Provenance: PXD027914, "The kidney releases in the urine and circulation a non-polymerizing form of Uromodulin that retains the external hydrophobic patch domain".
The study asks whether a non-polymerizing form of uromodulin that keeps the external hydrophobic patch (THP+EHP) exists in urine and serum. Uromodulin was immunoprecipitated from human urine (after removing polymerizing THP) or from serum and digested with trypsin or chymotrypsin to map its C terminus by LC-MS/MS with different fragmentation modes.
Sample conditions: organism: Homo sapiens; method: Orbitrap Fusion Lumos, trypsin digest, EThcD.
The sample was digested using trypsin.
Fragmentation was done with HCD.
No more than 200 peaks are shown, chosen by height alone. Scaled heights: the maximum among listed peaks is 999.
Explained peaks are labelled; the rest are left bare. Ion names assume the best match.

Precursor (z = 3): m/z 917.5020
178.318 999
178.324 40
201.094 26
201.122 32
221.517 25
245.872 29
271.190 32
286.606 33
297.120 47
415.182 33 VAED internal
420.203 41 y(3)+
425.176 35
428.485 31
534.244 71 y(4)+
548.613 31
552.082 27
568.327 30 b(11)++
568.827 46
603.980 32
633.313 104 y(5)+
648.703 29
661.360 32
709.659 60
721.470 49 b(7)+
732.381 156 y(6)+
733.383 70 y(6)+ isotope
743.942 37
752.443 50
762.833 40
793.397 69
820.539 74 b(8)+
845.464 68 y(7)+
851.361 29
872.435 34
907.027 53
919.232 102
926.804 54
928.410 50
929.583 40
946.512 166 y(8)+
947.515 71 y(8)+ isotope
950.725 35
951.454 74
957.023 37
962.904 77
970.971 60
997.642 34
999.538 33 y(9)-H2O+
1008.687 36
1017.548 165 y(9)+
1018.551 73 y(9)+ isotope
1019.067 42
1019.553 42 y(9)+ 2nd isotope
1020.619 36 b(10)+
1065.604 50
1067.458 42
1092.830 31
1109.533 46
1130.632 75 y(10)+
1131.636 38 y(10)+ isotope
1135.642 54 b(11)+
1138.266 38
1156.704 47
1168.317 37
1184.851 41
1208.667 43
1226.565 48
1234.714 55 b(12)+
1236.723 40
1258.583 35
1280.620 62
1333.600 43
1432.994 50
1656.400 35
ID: AGRPLLIVAEDVEGEALATLVVNNMR
Assignment confidence: 0.99
Could also be: nothing close
Chemical formula: C119H204N34O38S
Theoretical neutral mass: 2749.4796 Da
Share of listed intensity explained: 32%
Bond coverage: 13 of 25
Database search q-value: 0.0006
Residues the ladder does not order: A1-I7, A9-E10, E13-A16, N24-R26